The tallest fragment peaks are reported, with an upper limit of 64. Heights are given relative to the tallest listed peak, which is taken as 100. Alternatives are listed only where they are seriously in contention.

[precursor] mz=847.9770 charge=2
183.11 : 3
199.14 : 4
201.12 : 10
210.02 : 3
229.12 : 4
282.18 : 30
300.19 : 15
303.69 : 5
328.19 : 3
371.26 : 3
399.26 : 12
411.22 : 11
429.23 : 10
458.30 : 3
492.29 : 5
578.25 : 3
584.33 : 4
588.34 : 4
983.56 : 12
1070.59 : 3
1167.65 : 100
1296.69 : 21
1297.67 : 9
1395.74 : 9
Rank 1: VTVVEPSPNALATLQR, high
Formula: C74H127N21O24
Monoisotopic mass: 1693.9363 Da
Error: +1.9 ppm
Matched intensity: 88%
Backbone bonds with an ion: 7 of 15
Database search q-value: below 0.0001
Protein: Methyltransferase (RAM_32170, A0A9R0P210)
Position in protein: 56-71
Organism: Amycolatopsis mediterranei
Stretches of unproven order: V1-T2, P8-L11, A12-R16
Assignments: {"183.11": "b2-18", "199.14": "internal-VV", "201.12": "b2", "229.12": "internal-VE", "282.18": "b3-18", "300.19": "b3", "328.19": "internal-VVE", "371.26": "a4", "399.26": "b4", "429.23": "internal-TVVE", "492.29": "y9(2+)", "584.33": "y11(2+)", "588.34": "y5", "983.56": "y9", "1070.59": "y10", "1167.65": "y11", "1296.69": "y12", "1395.74": "y13"}

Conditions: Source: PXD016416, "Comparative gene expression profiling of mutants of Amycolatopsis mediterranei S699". The biological source of the sample is Amycolatopsis mediterranei S699. The sample: material: cells. Proteins were cut into peptides with trypsin. Instrument = Q Exactive.